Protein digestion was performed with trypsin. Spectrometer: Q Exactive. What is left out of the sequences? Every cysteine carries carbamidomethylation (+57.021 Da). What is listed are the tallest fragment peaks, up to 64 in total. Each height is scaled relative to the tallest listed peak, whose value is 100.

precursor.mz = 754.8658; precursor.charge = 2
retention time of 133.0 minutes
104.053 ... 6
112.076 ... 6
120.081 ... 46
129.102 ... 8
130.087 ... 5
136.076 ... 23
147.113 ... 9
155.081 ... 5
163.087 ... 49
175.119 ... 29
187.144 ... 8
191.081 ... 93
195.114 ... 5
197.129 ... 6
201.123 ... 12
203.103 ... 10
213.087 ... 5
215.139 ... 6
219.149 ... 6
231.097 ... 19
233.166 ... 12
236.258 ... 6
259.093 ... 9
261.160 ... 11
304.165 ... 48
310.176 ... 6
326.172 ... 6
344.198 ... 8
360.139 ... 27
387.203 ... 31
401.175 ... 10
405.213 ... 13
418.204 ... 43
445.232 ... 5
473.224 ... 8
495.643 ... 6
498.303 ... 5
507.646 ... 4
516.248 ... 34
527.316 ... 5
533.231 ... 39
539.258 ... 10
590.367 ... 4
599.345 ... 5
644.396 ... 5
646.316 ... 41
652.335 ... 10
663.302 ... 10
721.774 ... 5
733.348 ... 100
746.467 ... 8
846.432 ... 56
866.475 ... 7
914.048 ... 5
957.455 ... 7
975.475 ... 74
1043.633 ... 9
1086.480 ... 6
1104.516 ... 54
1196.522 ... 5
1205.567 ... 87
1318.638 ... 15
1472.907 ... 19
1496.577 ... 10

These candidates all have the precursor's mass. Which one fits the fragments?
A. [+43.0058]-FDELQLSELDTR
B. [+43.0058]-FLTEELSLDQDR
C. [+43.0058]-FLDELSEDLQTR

B; [+43.0058]-FLTEELSLDQDR. How many b and y ions match? 3 for A, 14 for B and 5 for C.

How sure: 0.90
Marked peaks:
120.081,immonium F
163.087,a1
175.119,y1
187.144,int(LT-CO)
191.081,b1
197.129,int(LT-H2O)
201.123,int(LS)
203.103,int(TE-CO)
213.087,int(TE-H2O)
215.139,int(LT)
231.097,int(TE)
259.093,int(EE)
304.165,b2
360.139,int(TEE)
387.203,b3-H2O
401.175,y3-NH3
405.213,b3
418.204,y3
473.224,int(LTEE)
516.248,b4-H2O
533.231,y4
646.316,y5
663.302,b5
733.348,y6
846.432,y7
957.455,y8-H2O
975.475,y8
1104.516,y9
1205.567,y10
1318.638,y11